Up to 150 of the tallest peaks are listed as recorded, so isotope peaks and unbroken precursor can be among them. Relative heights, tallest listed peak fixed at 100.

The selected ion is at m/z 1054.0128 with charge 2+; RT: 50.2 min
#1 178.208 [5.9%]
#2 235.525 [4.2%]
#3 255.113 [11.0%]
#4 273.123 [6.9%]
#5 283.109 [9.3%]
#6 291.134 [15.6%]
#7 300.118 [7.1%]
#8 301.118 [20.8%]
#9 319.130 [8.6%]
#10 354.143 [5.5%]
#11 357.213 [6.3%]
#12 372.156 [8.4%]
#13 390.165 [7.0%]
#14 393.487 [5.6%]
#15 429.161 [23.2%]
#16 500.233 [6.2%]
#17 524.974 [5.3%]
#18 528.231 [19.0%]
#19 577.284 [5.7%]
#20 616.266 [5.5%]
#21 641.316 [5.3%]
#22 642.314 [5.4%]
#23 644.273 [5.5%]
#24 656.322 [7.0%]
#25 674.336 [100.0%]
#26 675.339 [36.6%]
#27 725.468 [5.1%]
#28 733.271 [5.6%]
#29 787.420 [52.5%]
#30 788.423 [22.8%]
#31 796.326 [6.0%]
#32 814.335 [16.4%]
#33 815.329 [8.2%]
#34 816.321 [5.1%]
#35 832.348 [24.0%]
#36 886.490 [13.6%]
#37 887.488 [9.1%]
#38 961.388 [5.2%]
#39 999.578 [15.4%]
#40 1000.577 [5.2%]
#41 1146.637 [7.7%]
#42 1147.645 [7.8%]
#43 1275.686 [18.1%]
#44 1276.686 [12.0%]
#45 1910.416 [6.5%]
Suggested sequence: (ac)-EFANDNVEFLVLPSDEVK
Confidence: 85%
Modifications: acetylation on the N-terminus; Protein match: UspA domain protein (Fjoh_2708, A5FGE1); Protein positions: 209-226; Order taken from the database: E1-F2, N4-N6, S14-K18
Peak identities:
mz,ion
291.134,a2
300.118,int PSD
301.118,b2-H2O
319.130,b2
357.213,y3-H2O
372.156,b3-H2O
390.165,b3
429.161,int PSDE
528.231,int PSDEV
577.284,y5
656.322,y6-H2O
674.336,y6
675.339,y6 iso1
733.271,b6
787.420,y7
788.423,y7 iso1
814.335,b7-H2O
832.348,b7
886.490,y8
887.488,y8 iso1
961.388,b8
999.578,y9
1000.577,y9 iso1
1146.637,y10
1147.645,y10 iso1
1275.686,y11
1276.686,y11 iso1

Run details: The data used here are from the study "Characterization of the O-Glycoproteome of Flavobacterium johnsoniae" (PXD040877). The analysed material came from Flavobacterium johnsoniae UW101. Recorded for this sample: strain: UW101; extract: SDS-PAGE gel bands, trypsin digest. The proteins had been digested by trypsin. Spectrometer: Orbitrap Fusion Lumos.